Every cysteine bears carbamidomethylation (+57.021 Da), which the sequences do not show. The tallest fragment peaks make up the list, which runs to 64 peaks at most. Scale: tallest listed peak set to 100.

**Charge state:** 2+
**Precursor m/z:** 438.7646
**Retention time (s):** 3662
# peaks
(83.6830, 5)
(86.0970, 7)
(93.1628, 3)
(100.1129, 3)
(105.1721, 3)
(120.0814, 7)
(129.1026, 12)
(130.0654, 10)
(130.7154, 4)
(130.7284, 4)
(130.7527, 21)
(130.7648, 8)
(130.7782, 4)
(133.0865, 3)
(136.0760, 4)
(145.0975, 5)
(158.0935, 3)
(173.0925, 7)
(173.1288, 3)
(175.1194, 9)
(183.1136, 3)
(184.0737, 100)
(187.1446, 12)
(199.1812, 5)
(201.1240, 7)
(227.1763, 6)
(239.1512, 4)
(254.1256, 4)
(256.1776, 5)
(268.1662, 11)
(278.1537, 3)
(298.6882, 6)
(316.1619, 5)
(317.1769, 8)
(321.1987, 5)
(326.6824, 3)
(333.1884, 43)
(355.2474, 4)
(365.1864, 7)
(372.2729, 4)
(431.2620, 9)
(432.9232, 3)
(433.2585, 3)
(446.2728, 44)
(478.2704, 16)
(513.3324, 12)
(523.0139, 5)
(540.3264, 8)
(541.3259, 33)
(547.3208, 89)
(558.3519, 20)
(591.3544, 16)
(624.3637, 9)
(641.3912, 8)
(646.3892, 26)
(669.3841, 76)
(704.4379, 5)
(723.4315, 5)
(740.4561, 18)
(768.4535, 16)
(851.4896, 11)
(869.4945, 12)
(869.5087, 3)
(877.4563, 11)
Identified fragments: 278.1537 -> y2 +KM, 365.1864 -> y3 +S, 478.2704 -> y4 +L, 591.3544 -> y5 +I, 704.4379 -> y6 +I, 173.0925 -> b2 +AT, 268.1662 -> b3-H2O, 145.0975 -> a2, 86.0970 -> immonium L/I
Peptide: ATIILSKM (0.90)
Modifications: none | Theoretical neutral mass: 875.5150 Da | Intensity explained: 9% | Bond coverage: 5 of 7 | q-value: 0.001 | Precursor neutral mass: 875.515 Da | Order taken from the database: A1-T2, K7-M8

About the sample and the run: Origin (species): Homo sapiens. Sample conditions: strain: Fibro-iPSC; material: cells; treatment: untreated; extract: MHC class I immunoprecipitation (W6/32). Note that the peptides were measured with no protease digestion. The instrument in this experiment was Q Exactive HF.